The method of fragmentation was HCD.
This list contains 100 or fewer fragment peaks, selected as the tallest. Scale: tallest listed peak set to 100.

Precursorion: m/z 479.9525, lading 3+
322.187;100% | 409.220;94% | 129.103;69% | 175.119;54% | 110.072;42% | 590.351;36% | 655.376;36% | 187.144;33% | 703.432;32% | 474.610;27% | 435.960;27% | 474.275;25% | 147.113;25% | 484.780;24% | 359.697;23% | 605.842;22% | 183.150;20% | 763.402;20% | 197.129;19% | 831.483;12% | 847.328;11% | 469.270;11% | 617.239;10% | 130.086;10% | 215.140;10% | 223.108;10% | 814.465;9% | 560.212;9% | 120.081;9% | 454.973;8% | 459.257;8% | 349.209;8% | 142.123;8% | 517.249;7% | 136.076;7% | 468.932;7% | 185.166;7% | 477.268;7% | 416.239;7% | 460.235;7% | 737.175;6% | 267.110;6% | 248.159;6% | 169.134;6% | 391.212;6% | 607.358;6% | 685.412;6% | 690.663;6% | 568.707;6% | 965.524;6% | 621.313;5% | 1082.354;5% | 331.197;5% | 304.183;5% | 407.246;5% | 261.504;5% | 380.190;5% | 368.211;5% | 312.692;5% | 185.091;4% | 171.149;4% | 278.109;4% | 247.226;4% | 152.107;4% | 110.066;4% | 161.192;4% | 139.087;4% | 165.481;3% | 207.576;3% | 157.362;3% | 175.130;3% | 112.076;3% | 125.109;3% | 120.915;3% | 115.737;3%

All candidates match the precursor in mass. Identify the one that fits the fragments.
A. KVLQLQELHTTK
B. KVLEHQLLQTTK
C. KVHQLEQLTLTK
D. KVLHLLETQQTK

B: KVLEHQLLQTTK.

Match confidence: 99%
Ion assignments:
imm(H)	110.072
y1-H2O	129.103
y1-NH3	130.086
y1	147.113
y2	248.159
b5 2+	304.183
y3-H2O	331.197
y3	349.209
b6-NH3 2+	359.697
b6 2+	368.211
internal LEH	380.190
y7-H2O 2+	407.246
b7-NH3 2+	416.239
y4-H2O	459.257
y4-NH3	460.235
p-NH3 3+	474.275
p-NH3 3+ iso1	474.610
y4	477.268
y8 2+	484.780
y5	590.351
y10 2+	605.842
b5	607.358
y11 2+	655.376
y6	703.432
y7-NH3	814.465
y7	831.483